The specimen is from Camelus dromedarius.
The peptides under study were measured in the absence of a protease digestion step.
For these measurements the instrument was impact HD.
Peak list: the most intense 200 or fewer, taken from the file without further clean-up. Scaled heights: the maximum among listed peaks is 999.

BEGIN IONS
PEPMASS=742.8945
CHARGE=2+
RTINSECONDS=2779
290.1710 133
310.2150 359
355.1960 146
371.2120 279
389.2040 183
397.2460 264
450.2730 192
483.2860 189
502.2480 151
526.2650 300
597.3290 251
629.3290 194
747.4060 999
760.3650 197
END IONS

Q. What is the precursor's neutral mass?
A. Multiplying (m/z − 1.00728) by 2 gives a neutral mass of 1483.774 Da.

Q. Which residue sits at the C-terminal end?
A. Leucine or isoleucine [L/I].

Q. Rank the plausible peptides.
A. PVISAEKAYHEQL (99%)

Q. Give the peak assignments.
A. 310.22 [b_3], 389.20 [y_3], 397.25 [b_4], 450.27 [b_5-H2O], 526.27 [y_4], 597.33 [b_6], 760.37 [y_6]

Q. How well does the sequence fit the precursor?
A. The calculated m/z is 742.8908, so the error is +4.9 ppm.

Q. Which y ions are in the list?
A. y3, y4 and y6.

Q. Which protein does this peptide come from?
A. Tubulin alpha chain (Cadr_000028352, A0A5N4C9S6), residues 370 to 382; number of other genes with the same peptide: 13.

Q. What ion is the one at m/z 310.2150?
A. Peak at m/z 310.2150, assigned b_3: the first 3 residues (PVI), charge 1+.